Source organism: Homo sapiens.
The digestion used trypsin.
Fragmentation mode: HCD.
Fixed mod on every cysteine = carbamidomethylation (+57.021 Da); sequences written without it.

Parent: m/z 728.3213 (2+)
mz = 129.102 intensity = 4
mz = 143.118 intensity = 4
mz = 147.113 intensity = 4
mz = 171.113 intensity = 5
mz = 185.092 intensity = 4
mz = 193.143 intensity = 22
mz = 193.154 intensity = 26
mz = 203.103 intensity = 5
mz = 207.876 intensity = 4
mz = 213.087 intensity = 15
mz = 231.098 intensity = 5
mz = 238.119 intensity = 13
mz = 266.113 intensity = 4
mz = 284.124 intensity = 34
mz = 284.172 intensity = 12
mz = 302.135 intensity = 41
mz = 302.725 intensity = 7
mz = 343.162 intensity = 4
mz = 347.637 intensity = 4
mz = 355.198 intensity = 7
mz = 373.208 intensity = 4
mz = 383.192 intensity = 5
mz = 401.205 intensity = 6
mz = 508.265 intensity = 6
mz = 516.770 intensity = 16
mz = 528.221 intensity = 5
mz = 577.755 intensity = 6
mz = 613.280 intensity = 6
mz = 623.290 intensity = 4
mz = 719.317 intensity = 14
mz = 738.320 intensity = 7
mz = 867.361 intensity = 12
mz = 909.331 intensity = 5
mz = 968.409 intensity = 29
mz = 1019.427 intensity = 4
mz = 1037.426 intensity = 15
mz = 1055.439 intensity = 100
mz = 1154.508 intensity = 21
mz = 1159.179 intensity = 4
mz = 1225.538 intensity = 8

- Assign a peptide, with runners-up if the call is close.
  ETAVSTEDDSHHK
Confidence: secure, 99%

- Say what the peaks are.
  129.102 [y1-H2O], 143.118 [int AV-CO], 147.113 [y1], 171.113 [int AV], 203.103 [a2], 213.087 [b2-H2O], 231.098 [b2], 284.124 [b3-H2O], 284.172 [y2], 302.135 [b3], 373.208 [a4], 383.192 [b4-H2O], 401.205 [b4], 508.265 [y4], 528.221 [y9 2+], 577.755 [y10 2+], 613.280 [y11 2+], 623.290 [y5], 719.317 [prec-H2O 2+], 738.320 [y6], 867.361 [y7], 968.409 [y8], 1037.426 [y9-H2O], 1055.439 [y9], 1154.508 [y10], 1225.538 [y11]